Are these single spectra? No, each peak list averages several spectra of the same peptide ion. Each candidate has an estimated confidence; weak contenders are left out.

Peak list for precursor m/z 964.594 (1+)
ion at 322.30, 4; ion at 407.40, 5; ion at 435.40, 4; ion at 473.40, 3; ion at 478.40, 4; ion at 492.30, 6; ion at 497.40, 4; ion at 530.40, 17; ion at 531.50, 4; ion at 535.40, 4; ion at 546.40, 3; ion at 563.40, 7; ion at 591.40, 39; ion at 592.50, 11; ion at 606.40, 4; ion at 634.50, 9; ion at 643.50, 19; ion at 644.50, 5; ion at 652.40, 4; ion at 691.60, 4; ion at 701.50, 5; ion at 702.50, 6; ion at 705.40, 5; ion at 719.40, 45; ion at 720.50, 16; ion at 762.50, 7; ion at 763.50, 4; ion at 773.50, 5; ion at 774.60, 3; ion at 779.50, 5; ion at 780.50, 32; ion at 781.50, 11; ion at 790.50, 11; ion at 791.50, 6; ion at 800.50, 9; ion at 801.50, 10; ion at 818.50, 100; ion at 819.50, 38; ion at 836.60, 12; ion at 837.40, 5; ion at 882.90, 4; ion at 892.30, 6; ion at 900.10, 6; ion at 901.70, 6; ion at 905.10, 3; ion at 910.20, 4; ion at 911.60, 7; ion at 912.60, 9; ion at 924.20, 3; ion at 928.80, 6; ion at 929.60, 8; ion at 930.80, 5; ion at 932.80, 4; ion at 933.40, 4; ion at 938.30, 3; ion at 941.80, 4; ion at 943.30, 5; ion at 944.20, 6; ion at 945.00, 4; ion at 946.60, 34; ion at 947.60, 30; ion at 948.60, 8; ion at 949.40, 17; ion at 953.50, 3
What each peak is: 818.50 = b8, 719.40 = b7, 591.40 = b6, 819.50 = b8 M+1, 946.60 = prec-H2O, 780.50 = y7, 643.50 = y6, 530.40 = y5, 720.50 = b7 M+1, 790.50 = a8, 781.50 = y7 M+1, 592.50 = b6 M+1, 800.50 = b8-H2O, 644.50 = y6 M+1, 531.50 = y5 M+1
Peptide call: LAHLGVQVK
Confidence in the match: 99%
Modifications: none | Molecular formula: C44H77N13O11 | Order taken from the database: L1-A2, G5-V6

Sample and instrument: The sample was prepared from Rattus norvegicus. How were the ions fragmented? By CID. The fragment scans are low resolution (about ±0.5 m/z).